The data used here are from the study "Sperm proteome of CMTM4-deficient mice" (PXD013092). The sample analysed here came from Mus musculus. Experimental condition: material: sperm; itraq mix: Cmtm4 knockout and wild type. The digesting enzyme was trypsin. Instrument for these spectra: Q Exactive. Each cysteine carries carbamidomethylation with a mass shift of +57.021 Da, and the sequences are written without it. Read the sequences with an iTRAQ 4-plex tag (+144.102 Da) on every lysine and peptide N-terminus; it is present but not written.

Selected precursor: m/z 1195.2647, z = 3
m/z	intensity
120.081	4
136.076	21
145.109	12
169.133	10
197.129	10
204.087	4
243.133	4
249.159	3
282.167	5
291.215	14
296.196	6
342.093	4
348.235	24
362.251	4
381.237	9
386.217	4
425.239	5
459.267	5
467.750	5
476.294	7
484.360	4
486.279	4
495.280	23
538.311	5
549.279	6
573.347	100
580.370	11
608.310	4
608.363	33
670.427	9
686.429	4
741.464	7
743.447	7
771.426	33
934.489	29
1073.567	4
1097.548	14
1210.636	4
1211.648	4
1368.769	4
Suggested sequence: HVNIYYYLEDDSMSVIEPVVENSGIPQGK
Assignment confidence: 0.99
Alternative assignments: none close
Modified residues: only the fixed ones
Molecular formula: C155[13C]6H247N37[15N]2O51S
Error: -2.0 ppm
Intensity explained: 89%
Cleavages seen: 16 of 28
Protein match: EF-hand domain-containing protein 1 (Efhc1, Q9D9T8)
Position in protein: 119-147
Species: Mus musculus
Peak assignments: 136.076 Y immonium, 145.109 cleaved tag, 169.133 int. PV-CO, 197.129 int. PV, 243.133 int. LE, 282.167 b1, 291.215 y1, 296.196 int. PVV, 348.235 y2, 381.237 b2, 386.217 b5²⁺, 425.239 int. EPVV, 459.267 y3-NH3, 467.750 b6²⁺, 476.294 y3, 495.280 b3, 549.279 b7²⁺, 573.347 y4, 580.370 a4, 608.363 b4, 686.429 y5, 743.447 y6, 771.426 b5, 934.489 b6, 1073.567 y9, 1097.548 b7, 1210.636 b8, 1211.648 b8 iso1, 1368.769 y12